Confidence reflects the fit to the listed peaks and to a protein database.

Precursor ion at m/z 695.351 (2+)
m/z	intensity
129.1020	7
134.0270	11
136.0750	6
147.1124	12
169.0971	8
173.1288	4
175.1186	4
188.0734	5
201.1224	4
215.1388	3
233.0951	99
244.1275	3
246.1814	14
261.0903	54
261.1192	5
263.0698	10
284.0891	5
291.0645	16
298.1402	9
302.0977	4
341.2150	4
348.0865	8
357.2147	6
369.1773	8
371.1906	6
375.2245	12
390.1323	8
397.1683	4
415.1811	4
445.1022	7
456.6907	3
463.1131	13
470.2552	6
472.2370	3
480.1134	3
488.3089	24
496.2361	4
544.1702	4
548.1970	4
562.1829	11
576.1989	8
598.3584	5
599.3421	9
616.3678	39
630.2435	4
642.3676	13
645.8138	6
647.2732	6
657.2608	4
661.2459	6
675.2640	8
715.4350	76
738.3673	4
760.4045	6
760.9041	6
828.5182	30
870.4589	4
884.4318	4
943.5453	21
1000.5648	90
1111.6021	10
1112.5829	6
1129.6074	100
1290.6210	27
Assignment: VC[+58.0055]EGDIVQLEVK (0.99)
Modified residues: carboxymethylation on C2; Molecular formula: C59H100N14O22S; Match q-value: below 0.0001; Order not shown by the fragments: none
Explained peaks:
| m/z | ion |
|---|---|
| 129.1020 | y1-H2O |
| 147.1124 | y1 |
| 233.0951 | a2 |
| 246.1814 | y2 |
| 261.0903 | b2 |
| 263.0698 | internal C[+58.0055]E-CO |
| 284.0891 | internal EGD-H2O |
| 291.0645 | internal C[+58.0055]E |
| 302.0977 | internal EGD |
| 348.0865 | internal C[+58.0055]EG |
| 357.2147 | y3-H2O |
| 371.1906 | internal QLE |
| 375.2245 | y3 |
| 390.1323 | b3 |
| 415.1811 | internal EGDI |
| 463.1131 | internal C[+58.0055]EGD |
| 488.3089 | y4 |
| 544.1702 | b5-H2O |
| 562.1829 | b5 |
| 598.3584 | y5-H2O |
| 599.3421 | y5-NH3 |
| 616.3678 | y5 |
| 645.8138 | y11++ |
| 647.2732 | a6 |
| 657.2608 | b6-H2O |
| 675.2640 | b6 |
| 715.4350 | y6 |
| 828.5182 | y7 |
| 943.5453 | y8 |
| 1000.5648 | y9 |
| 1111.6021 | y10-H2O |
| 1112.5829 | y10-NH3 |
| 1129.6074 | y10 |
| 1290.6210 | y11 |

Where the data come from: Taxonomy: Sus scrofa. Conditions of this sample: material: vocal fold; treatment: decellularized. Protein digestion was performed with trypsin. Instrument | Orbitrap Fusion.